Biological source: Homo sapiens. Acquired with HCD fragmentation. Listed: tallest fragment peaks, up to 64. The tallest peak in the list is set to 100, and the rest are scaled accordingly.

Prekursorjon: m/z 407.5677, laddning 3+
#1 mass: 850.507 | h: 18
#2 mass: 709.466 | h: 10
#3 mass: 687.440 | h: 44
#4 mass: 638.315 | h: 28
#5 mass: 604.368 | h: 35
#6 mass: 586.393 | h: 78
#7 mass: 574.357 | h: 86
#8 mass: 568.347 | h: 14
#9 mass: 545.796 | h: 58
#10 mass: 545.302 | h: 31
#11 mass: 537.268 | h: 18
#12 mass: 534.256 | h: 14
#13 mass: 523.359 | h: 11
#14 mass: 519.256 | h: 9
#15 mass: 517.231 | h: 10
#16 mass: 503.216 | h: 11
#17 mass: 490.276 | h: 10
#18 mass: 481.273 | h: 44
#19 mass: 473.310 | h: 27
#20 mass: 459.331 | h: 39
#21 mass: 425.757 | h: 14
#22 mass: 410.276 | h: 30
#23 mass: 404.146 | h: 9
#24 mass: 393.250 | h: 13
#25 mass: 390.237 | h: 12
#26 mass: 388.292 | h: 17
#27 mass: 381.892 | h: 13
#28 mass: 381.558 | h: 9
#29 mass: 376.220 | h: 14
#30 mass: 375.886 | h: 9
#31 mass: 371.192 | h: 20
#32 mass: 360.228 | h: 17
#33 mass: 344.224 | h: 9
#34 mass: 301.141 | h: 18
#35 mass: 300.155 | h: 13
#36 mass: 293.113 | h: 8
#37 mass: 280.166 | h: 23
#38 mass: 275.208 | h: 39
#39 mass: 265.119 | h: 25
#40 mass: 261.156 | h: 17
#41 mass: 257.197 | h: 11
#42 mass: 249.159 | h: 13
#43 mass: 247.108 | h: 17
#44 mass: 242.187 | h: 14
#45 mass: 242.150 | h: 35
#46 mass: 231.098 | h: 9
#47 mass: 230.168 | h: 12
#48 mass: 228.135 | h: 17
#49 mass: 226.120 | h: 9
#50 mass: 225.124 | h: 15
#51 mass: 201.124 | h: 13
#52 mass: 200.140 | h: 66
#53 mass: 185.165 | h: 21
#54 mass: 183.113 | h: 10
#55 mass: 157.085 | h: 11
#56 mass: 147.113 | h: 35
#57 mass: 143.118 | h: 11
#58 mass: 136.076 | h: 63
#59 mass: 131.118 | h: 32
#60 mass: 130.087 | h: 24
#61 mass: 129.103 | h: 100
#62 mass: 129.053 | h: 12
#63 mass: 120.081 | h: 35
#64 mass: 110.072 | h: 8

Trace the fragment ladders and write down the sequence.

Charge 3+ and m/z 407.5677 put the neutral mass of the precursor at 1219.681 Da.

y-ion series, C-terminus onward, starting at 19.018 (water plus a proton):
y1 147.113: +128.095 = K
y2 275.208: +128.095 = K
y3 388.292: +113.084 = L/I
y4 459.331: +71.039 = A
y5 574.357: +115.026 = D
y6 687.440: +113.083 = L/I
y7 850.507: +163.067 = Y
Remaining mass between the last y ion and MH+: 370.18 = residues left unassigned

Here is the b series, read from the N-terminus and starting from a proton (1.007):
b2 242.150: +241.143 = a gap that could be L/I + Q
b3 371.192: +129.042 = E
b4 534.256: +163.064 = Y

These steps get as far as <gap 241.143>EYLDALKK, leaving the gaps open. L = Leu or Ile.

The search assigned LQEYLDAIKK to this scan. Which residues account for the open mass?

LQ weighs 241.143, for the gap of 241.143.
The whole peptide comes to 1219.681 Da, against 1219.681 measured.

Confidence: secure, 99%
Ions assigned:
- 147.113: y1
- 275.208: y2
- 388.292: y3
- 459.331: y4
- 230.168: y4^2+
- 574.357: y5
- 687.440: y6
- 344.224: y6^2+
- 850.507: y7
- 425.757: y7^2+
- 490.276: y8^2+
- 242.150: b2
- 371.192: b3
- 534.256: b4
- 129.103: y1-18
- 130.087: y1-17
- 257.197: y2-18
- 481.273: y8-18^2+
- 545.302: y9-18^2+
- 545.796: y9-17^2+
- 225.124: b2-17
- 517.231: b4-17
- 242.187: internal IK
- 265.119: internal EY-28
- 293.113: internal EY
- 300.155: internal LDA
- 136.076: imm. Y